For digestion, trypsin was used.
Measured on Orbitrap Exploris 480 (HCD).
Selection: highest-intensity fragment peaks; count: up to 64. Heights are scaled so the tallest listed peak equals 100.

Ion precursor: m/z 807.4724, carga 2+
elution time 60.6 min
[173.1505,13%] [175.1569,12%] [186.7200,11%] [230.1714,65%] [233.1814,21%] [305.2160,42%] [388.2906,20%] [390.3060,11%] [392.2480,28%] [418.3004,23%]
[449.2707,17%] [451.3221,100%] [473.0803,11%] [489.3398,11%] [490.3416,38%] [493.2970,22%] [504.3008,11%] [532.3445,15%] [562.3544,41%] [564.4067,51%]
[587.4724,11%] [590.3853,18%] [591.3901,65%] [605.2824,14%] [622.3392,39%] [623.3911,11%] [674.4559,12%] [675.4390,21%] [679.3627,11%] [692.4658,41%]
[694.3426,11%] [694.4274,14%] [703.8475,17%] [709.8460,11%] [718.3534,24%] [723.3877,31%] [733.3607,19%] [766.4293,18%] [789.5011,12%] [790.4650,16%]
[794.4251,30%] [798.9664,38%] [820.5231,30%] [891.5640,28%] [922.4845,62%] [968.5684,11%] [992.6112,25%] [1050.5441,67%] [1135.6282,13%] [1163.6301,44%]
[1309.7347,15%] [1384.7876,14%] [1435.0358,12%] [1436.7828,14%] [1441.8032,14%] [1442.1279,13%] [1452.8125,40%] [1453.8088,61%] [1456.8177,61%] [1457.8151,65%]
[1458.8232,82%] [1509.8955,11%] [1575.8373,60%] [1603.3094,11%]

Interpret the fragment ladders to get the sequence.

The precursor, m/z 807.4724 with charge state 2+, has neutral mass 1612.930 Da.

Beginning at water plus a proton (19.018), read the y ions from the C-terminus:
y1 451.3221: +432.3043 = K(+304.21)
y2 564.4067: +113.0846 = L/I
y3 692.4658: +128.0591 = Q
y4 820.5231: +128.0573 = Q
y5 891.5640: +71.0409 = A
y6 992.6112: +101.0472 = T
MH+ - last y ion: 621.33 = possibly M + W, after taking off the terminal +304.21

b series | from N-terminus | start H+ (1.007):
b1 392.2480: +391.2407 = S with the terminal +304.21
b2 493.2970: +101.0490 = T
b3 622.3392: +129.0422 = E
b4 723.3877: +101.0485 = T
b5 794.4251: +71.0374 = A
b6 922.4845: +128.0594 = Q
b7 1050.5441: +128.0596 = Q
b8 1163.6301: +113.0860 = L/I
Going from the last b ion to the whole peptide (MH+ minus water): 432.30 = K(+304.21)

The spectrum is assigned to [TMTpro]-STETAQQLK[TMTpro], calculated mass 1612.928 Da. These steps cannot tell L from I.

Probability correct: 0.99
Fragment assignments: tag ion (305.2160) | b1 (392.2480) | y1 (451.3221) | b2 (493.2970) | y2 (564.4067) | b3 (622.3392) | y3-H2O (674.4559) | y3-NH3 (675.4390) | y3 (692.4658) | b4 (723.3877) | a5 (766.4293) | b5 (794.4251) | precursor-NH3²⁺ (798.9664) | y4 (820.5231) | y5 (891.5640) | b6 (922.4845) | y6 (992.6112) | b7 (1050.5441) | a8 (1135.6282) | b8 (1163.6301)